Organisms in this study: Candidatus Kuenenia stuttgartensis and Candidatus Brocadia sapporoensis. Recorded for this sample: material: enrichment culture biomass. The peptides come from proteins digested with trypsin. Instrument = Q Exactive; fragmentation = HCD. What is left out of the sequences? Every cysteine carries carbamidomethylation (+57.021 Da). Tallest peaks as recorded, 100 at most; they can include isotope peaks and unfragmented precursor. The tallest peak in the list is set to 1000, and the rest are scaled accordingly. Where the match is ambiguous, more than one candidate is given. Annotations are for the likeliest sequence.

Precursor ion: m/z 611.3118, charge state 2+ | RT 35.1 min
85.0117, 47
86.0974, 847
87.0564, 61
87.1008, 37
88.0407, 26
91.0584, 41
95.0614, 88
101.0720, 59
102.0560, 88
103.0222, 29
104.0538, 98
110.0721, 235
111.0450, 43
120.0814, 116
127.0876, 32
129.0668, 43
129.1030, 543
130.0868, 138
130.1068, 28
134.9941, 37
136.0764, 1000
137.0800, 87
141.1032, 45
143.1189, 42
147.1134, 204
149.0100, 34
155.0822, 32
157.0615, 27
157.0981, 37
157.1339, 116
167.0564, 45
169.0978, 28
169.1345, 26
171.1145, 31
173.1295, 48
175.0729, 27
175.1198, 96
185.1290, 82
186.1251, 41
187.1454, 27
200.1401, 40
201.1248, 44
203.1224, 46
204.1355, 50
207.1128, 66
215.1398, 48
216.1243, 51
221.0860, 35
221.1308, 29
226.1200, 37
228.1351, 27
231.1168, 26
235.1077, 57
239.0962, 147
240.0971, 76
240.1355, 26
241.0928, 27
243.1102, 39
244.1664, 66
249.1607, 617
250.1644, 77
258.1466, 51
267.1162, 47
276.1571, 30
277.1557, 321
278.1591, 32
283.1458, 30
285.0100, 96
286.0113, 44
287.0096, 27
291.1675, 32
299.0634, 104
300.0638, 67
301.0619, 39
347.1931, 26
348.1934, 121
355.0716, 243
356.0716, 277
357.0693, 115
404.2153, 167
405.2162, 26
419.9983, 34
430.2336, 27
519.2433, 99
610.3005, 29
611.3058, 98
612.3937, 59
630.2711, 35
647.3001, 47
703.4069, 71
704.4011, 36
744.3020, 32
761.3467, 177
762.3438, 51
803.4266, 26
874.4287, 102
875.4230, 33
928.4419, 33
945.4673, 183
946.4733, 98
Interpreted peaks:
86.0974,Imm-L/I
87.0564,Imm-N
87.1008,Imm-L/I isotope
88.0407,Imm-D
101.0720,Imm-Q
102.0560,Imm-E
129.0668,internal GA
129.1030,y1-H2O
130.0868,y1-NH3
130.1068,y1-H2O isotope
136.0764,Imm-Y
137.0800,Imm-Y isotope
147.1134,y1
157.1339,internal AL-CO
185.1290,internal AL
200.1401,internal LN-CO
207.1128,internal YA-CO
228.1351,internal LN
235.1077,internal YA
243.1102,internal NQ
249.1607,a2
250.1644,a2 isotope
258.1466,y2-H2O
276.1571,y2
277.1557,b2
278.1591,b2 isotope
347.1931,y3
348.1934,b3
404.2153,y4
405.2162,y4 isotope
519.2433,y5
630.2711,y6-NH3
647.3001,y6
761.3467,y7
762.3438,y7 isotope
874.4287,y8
945.4673,y9
946.4733,y9 isotope
Assignment: LYALNQDGAEK
Estimated confidence: very high, 99%
Chemical formula: C53H84N14O19
Calculated mass: 1220.6037 Da
Mass error: +4.4 ppm
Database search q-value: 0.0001
Observed mass: 1220.609 Da